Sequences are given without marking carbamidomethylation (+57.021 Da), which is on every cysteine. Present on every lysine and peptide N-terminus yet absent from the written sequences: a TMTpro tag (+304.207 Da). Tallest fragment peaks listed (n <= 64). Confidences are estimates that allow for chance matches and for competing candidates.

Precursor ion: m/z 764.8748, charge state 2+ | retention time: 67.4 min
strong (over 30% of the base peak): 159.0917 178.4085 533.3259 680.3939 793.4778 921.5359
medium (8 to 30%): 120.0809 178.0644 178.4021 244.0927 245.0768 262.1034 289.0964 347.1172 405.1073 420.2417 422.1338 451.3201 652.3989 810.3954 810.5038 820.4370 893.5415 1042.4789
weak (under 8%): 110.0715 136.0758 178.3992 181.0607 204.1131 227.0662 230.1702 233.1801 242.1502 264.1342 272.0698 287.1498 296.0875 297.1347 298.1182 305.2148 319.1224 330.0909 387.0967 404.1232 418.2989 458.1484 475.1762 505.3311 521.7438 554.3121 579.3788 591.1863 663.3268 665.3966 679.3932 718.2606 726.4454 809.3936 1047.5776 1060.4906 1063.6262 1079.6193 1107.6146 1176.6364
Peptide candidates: {"DLFIQWCQD": "secure, 99%"}
Mass error: -0.1 ppm
Matched intensity: 68%
Cleavages seen: 7 of 8
Protein's organism: Homo sapiens
Neutral mass: 1527.735 Da
Termini: one end was not made by the enzyme
Assigned peaks:
262.10: y2+
422.13: y3+
420.24: b1+
533.33: b2+
680.39: b3+
793.48: b4+
921.54: b5+
1107.61: b6+
244.09: y2-H2O+
245.08: y2-NH3+
404.12: y3-H2O+
405.11: y3-NH3+
591.19: y4-NH3+
718.26: y5-H2O+
505.33: a2+
652.40: a3+
893.54: a5+
1079.62: a6+
242.15: internal IQ
289.10: internal CQ
319.12: internal WC-CO
347.12: internal WC
475.18: internal QWC
120.08: imm F
159.09: imm W
305.21: whole tag

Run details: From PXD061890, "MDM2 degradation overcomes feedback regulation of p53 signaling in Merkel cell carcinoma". organism=Homo sapiens. Cleaved with trypsin. Spectra were recorded on Orbitrap Fusion Lumos using HCD fragmentation.